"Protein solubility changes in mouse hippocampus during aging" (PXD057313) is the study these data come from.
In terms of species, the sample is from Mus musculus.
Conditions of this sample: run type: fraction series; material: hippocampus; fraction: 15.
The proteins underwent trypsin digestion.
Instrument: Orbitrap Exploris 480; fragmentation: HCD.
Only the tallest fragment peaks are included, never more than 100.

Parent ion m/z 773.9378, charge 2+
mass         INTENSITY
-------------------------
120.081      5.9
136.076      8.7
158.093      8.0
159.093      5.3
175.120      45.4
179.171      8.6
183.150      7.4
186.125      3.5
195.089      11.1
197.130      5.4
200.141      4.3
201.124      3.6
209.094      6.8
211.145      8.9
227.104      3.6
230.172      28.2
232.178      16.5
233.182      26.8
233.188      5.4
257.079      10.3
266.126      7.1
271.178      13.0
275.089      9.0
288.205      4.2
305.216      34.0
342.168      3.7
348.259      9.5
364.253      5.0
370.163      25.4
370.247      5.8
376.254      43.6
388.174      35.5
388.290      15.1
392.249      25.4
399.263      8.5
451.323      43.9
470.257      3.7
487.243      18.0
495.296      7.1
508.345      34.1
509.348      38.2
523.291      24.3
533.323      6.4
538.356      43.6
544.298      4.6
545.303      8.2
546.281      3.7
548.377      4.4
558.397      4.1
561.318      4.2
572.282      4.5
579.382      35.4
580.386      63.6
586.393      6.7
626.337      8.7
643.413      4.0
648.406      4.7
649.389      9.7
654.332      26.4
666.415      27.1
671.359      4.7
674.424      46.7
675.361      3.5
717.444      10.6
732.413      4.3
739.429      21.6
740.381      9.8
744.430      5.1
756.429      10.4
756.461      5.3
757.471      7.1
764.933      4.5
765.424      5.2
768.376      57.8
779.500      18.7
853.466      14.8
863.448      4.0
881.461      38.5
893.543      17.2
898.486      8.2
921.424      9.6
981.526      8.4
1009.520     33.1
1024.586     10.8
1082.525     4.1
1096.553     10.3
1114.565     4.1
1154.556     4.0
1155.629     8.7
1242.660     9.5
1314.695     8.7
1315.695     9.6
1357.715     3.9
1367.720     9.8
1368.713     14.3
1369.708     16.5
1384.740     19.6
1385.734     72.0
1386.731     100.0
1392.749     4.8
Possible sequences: {"(tmtpro)-SMMNLQSK(tmtpro)": "very high, 99%"}
Mods: a TMTpro tag on the N-terminus and a TMTpro tag on K8; Molecular formula: C53[13C]14H117N13[15N]4O19S2; Intensity explained: 32%; Cleavages seen: 7 of 7; Protein: DNA topoisomerase 1 (Top1, Q04750); Precursor neutral mass: 1545.861 Da; Residues whose order the peaks leave open: none
Assigned peaks:
305.216 → intact tag
364.253 → a1
392.249 → b1
451.323 → y1
495.296 → a2
523.291 → b2
538.356 → y2
626.337 → a3
648.406 → y3-H2O
649.389 → y3-NH3
654.332 → b3
666.415 → y3
740.381 → a4
764.933 → precursor-H2O^2
765.424 → precursor-NH3^2
768.376 → b4
779.500 → y4
853.466 → a5
863.448 → b5-H2O
881.461 → b5
893.543 → y5
981.526 → a6
1009.520 → b6
1024.586 → y6
1096.553 → b7
1155.629 → y7